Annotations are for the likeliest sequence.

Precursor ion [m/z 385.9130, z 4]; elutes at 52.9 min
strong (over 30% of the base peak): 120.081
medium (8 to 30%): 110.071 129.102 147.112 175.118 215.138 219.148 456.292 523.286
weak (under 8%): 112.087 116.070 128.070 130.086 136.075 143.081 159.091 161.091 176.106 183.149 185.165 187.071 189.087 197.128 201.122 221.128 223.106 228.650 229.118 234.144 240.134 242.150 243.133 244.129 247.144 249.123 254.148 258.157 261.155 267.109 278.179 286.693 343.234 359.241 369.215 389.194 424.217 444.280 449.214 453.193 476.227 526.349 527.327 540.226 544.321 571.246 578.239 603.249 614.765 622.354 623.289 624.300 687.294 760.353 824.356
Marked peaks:
  175.118 y1
  453.193 y3
  540.226 y4
  687.294 y5
  824.356 y6
  603.249 y9(2+)
  249.123 b2
  389.194 y3-CH4SO
  476.227 y4-CH4SO
  760.353 y6-CH4SO
  571.246 y9-CH4SO(2+)
  221.128 a2
  110.071 Imm-H
  112.087 Imm-R-NH3
  120.081 Imm-F
Sequences that fit:
#1 FTSDEHHFSM[Oxidation]MR	55%
#2 FTSDEHHFSMM[Oxidation]R	45%
Protein match: CDP-diacylglycerol--serine O-phosphatidyltransferase (CHO1, P08456); Neutral mass: 1539.623 Da

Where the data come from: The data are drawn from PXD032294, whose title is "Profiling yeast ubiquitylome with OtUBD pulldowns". The sample was sourced from Saccharomyces cerevisiae. The peptides result from digestion with trypsin. MS/MS acquired on Q Exactive.